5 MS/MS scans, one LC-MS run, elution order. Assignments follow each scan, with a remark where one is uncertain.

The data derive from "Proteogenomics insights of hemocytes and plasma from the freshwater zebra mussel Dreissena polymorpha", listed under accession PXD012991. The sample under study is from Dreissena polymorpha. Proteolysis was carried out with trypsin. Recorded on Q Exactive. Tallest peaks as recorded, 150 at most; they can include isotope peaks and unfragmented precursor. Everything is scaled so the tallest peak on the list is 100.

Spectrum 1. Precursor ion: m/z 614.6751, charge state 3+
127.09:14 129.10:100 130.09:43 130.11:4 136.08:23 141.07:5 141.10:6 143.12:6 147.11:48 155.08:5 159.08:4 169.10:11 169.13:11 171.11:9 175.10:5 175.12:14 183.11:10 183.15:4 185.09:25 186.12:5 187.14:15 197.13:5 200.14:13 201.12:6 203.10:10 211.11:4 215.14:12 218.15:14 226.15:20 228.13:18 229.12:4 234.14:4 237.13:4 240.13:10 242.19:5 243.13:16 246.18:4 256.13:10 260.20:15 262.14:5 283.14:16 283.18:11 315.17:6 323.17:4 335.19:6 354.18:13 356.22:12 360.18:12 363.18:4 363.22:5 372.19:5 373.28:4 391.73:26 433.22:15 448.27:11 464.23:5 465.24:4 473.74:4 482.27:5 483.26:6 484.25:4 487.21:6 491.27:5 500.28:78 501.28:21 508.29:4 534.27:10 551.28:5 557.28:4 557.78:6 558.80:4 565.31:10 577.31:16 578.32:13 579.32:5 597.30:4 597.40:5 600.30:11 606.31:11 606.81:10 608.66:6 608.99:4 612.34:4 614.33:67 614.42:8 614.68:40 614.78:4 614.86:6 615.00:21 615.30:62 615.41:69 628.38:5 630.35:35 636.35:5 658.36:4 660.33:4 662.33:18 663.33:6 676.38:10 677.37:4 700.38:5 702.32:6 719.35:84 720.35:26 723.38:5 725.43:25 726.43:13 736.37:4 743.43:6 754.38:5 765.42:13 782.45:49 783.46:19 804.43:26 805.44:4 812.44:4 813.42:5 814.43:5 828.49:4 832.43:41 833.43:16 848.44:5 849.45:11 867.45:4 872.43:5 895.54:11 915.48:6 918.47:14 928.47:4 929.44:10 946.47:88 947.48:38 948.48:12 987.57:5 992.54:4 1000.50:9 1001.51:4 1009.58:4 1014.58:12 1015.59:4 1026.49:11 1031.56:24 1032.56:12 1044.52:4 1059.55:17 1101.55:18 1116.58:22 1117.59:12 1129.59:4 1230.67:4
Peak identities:
m/z 147.11: y1+
m/z 218.15: y2+
m/z 500.28: y5+
m/z 628.38: y6+
m/z 725.43: y7+
m/z 782.45: y8+
m/z 391.73: y8++
m/z 895.54: y9+
m/z 448.27: y9++
m/z 1009.58: y10+
m/z 433.22: b3+
m/z 534.27: b4+
m/z 662.33: b5+
m/z 719.35: b6+
m/z 360.18: b6++
m/z 832.43: b7+
m/z 946.47: b8+
m/z 473.74: b8++
m/z 1059.55: b9+
m/z 1116.58: b10+
m/z 558.80: b10++
m/z 812.44: b15++
m/z 129.10: y1-H2O+
m/z 130.09: y1-NH3+
m/z 200.14: y2-H2O+
m/z 201.12: y2-NH3+
m/z 315.17: y3-NH3+
m/z 483.26: y5-NH3+
m/z 765.42: y8-NH3+
m/z 702.32: b6-NH3+
m/z 928.47: b8-H2O+
m/z 929.44: b8-NH3+
m/z 804.43: a7+
m/z 918.47: a8+
m/z 1031.56: a9+
m/z 608.66: parent-NH3+++
m/z 127.09: int GP-CO
m/z 141.10: int PA-CO
m/z 143.12: int GL-CO
m/z 155.08: int GP
m/z 169.10: int PA
m/z 171.11: int GL
m/z 226.15: int PK
m/z 228.13: int LN
m/z 283.14: int PAN
m/z 283.18: int GPK
m/z 354.18: int PANA
m/z 508.29: int PKPAN
m/z 130.11: y1-H2O+ isotope
m/z 501.28: y5+ isotope
m/z 608.99: parent-NH3+++ isotope
m/z 663.33: b5+ isotope
m/z 720.35: b6+ isotope
m/z 726.43: y7+ isotope
m/z 783.46: y8+ isotope
m/z 805.44: a7+ isotope
m/z 833.43: b7+ isotope
m/z 947.48: b8+ isotope
m/z 948.48: b8+ 2nd isotope
m/z 1032.56: a9+ isotope
m/z 1117.59: b10+ isotope
First choice: RFETQGLNIGPKPANAK via the M+1 peak
Confidence in the match: confident
Formula: C81H133N25O24
Share of listed intensity explained: 57%
Taxon: Dreissena polymorpha

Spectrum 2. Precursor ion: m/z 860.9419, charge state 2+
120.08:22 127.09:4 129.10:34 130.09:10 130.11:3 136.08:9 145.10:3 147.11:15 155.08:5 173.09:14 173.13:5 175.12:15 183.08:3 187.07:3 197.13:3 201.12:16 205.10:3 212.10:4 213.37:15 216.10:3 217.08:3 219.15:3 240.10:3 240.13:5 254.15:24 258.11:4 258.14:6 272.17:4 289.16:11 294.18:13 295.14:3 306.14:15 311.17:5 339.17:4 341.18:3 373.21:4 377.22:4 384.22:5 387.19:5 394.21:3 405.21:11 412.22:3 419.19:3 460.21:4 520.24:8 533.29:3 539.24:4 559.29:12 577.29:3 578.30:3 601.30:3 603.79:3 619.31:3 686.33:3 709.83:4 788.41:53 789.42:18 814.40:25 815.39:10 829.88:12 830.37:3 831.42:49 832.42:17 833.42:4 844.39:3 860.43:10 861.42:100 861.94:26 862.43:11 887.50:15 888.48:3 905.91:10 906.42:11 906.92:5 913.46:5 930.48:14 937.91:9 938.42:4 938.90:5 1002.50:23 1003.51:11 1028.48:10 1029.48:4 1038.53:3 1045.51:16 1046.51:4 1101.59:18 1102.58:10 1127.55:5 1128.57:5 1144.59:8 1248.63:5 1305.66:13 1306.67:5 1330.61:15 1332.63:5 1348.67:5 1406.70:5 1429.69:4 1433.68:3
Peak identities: no assignments
First choice: no confident match

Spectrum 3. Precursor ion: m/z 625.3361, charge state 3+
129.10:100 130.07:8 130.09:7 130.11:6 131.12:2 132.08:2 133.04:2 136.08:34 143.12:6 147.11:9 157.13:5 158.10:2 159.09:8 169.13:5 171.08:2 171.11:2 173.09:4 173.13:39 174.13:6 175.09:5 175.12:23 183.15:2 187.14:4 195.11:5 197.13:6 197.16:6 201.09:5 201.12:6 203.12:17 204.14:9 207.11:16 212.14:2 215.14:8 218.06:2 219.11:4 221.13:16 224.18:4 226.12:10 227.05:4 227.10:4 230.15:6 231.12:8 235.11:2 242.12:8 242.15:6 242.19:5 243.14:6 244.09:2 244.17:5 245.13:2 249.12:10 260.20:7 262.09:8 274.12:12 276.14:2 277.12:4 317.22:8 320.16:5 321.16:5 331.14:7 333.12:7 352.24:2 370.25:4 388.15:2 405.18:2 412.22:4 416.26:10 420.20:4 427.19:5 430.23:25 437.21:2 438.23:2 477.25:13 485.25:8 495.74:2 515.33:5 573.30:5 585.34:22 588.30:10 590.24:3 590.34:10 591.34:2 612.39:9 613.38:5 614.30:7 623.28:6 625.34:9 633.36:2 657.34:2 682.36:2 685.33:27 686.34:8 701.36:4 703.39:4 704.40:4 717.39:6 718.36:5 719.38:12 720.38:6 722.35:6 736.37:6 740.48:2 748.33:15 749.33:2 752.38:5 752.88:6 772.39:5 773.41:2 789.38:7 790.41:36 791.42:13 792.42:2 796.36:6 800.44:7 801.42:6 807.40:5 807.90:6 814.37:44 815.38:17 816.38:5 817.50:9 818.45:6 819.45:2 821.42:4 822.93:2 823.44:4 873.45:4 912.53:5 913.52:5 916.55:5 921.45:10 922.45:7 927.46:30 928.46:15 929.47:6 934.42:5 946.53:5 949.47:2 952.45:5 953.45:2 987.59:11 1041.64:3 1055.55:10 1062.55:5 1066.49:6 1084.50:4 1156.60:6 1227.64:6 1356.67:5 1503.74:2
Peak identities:
m/z 175.12: y1+
m/z 485.25: y3+
m/z 614.30: y4+
m/z 685.33: y5+
m/z 814.37: y6+
m/z 927.46: y7+
m/z 1055.55: y8+
m/z 1156.60: y9+
m/z 1227.64: y10+
m/z 1356.67: y11+
m/z 1503.74: y12+
m/z 752.38: y12++
m/z 242.19: b2+
m/z 370.25: b3+
m/z 717.39: b6+
m/z 818.45: b7+
m/z 946.53: b8+
m/z 321.16: y2-NH3+
m/z 796.36: y6-H2O+
m/z 807.40: y13-H2O++
m/z 807.90: y13-NH3++
m/z 224.18: b2-H2O+
m/z 352.24: b3-H2O+
m/z 800.44: b7-H2O+
m/z 801.42: b7-NH3+
m/z 405.18: int QFE
m/z 430.23: int EATK
m/z 136.08: Imm-Y
m/z 686.34: y5+ isotope
m/z 815.38: y6+ isotope
m/z 816.38: y6+ 2nd isotope
m/z 819.45: b7+ isotope
m/z 928.46: y7+ isotope
m/z 929.47: y7+ 2nd isotope
First choice: KLQFEATKIEAEFYR via the M+1 peak
Confidence in the match: confident
Formula: C87H133N21O25
Share of listed intensity explained: 30%
Taxon: Dreissena polymorpha

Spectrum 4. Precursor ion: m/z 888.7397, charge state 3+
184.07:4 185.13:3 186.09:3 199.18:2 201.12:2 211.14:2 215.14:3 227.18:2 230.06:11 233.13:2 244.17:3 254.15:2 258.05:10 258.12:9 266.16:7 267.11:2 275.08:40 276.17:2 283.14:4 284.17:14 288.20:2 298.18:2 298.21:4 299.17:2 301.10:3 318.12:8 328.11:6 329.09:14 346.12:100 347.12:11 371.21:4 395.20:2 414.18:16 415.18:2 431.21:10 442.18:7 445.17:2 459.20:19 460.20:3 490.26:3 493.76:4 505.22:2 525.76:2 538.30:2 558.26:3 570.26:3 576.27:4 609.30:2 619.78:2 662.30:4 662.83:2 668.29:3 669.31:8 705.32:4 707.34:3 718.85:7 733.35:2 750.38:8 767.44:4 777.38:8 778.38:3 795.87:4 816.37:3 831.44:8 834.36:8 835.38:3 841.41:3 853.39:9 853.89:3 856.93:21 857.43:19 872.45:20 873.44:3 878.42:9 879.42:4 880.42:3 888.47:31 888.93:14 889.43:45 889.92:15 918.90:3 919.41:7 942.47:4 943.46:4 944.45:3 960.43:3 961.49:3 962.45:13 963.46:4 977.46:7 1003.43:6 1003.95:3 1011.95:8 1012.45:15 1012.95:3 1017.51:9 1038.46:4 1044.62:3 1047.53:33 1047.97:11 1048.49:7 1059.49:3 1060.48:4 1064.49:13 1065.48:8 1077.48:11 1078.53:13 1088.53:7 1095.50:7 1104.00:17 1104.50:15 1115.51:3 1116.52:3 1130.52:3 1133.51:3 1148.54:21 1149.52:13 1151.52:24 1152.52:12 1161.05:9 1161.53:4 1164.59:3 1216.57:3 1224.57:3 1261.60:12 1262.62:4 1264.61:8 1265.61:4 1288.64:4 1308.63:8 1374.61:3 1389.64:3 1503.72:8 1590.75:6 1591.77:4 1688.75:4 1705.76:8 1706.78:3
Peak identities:
m/z 490.26: y4+
m/z 777.38: y7+
m/z 878.42: y8+
m/z 1064.49: y10+
m/z 1151.52: y11+
m/z 1264.61: y12+
m/z 1148.54: y20++
m/z 505.22: b4+
m/z 570.26: b9++
m/z 1133.51: y11-H2O+
m/z 283.14: a2+
m/z 778.38: y7+ isotope
m/z 879.42: y8+ isotope
m/z 1065.48: y10+ isotope
m/z 1152.52: y11+ isotope
m/z 1265.61: y12+ isotope
First choice: YFGHYDKIDEMLSGETATDRSDL via the M+1 peak
Confidence in the match: probable
Formula: C115H171N29O42S
Share of listed intensity explained: 12%
Taxon: Dreissena polymorpha

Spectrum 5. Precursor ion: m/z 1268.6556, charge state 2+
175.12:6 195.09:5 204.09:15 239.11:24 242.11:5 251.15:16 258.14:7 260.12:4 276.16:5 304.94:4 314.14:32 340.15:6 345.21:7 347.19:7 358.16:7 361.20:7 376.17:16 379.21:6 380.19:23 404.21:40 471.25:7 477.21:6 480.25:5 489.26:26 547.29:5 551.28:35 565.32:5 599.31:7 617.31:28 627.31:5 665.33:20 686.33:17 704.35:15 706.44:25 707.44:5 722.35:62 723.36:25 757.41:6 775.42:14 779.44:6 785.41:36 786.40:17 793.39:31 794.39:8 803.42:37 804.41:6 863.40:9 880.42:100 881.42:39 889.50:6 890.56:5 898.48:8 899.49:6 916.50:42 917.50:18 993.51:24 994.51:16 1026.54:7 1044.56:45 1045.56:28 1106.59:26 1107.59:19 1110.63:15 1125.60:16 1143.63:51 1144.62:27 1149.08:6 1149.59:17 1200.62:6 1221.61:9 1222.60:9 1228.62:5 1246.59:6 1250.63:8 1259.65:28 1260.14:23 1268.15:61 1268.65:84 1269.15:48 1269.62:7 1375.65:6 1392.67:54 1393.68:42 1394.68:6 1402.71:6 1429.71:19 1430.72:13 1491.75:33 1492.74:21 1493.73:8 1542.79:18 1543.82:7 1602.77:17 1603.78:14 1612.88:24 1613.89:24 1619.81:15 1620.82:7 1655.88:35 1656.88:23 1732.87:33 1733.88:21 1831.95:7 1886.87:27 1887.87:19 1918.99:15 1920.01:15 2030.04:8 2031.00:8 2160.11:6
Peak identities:
m/z 276.16: y2+
m/z 347.19: y3+
m/z 404.21: y4+
m/z 551.28: y5+
m/z 665.33: y6+
m/z 722.35: y7+
m/z 793.39: y8+
m/z 880.42: y9+
m/z 993.51: y10+
m/z 1106.59: y11+
m/z 1221.61: y12+
m/z 1392.67: y14+
m/z 1491.75: y15+
m/z 1619.81: y16+
m/z 1732.87: y17+
m/z 1831.95: y18+
m/z 1918.99: y19+
m/z 2160.11: y21+
m/z 239.11: b2+
m/z 376.17: b3+
m/z 489.26: b4+
m/z 617.31: b5+
m/z 704.35: b6+
m/z 803.42: b7+
m/z 916.50: b8+
m/z 1044.56: b9+
m/z 1143.63: b10+
m/z 1429.71: b13+
m/z 1542.79: b14+
m/z 1655.88: b15+
m/z 258.14: y2-H2O+
m/z 863.40: y9-NH3+
m/z 1375.65: y14-NH3+
m/z 1602.77: y16-NH3+
m/z 2030.04: y20-NH3+
m/z 358.16: b3-H2O+
m/z 471.25: b4-H2O+
m/z 599.31: b5-H2O+
m/z 686.33: b6-H2O+
m/z 785.41: b7-H2O+
m/z 898.48: b8-H2O+
m/z 1026.54: b9-H2O+
m/z 1125.60: b10-H2O+
m/z 775.42: a7+
m/z 1259.65: parent-NH3++
m/z 1268.15: parent++
m/z 251.15: int HL
m/z 379.21: int HLQ
m/z 723.36: y7+ isotope
m/z 794.39: y8+ isotope
m/z 881.42: y9+ isotope
m/z 899.49: b8-H2O+ isotope
m/z 917.50: b8+ isotope
m/z 1045.56: b9+ isotope
m/z 1107.59: y11+ isotope
m/z 1222.60: y12+ isotope
m/z 1260.14: parent-NH3++ isotope
m/z 1268.65: parent++ isotope
m/z 1269.15: parent++ 2nd isotope
m/z 1393.68: y14+ isotope
m/z 1394.68: y14+ 2nd isotope
m/z 1430.72: b13+ isotope
m/z 1492.74: y15+ isotope
m/z 1603.78: y16-NH3+ isotope
m/z 1620.82: y16+ isotope
m/z 1656.88: b15+ isotope
m/z 1733.88: y17+ isotope
m/z 1920.01: y19+ isotope
First choice: HTHLQSVLQVGNDLISAGNFGAEK via the M+1 peak
Confidence in the match: confident
Formula: C110H175N33O36
Share of listed intensity explained: 78%
Taxon: Dreissena polymorpha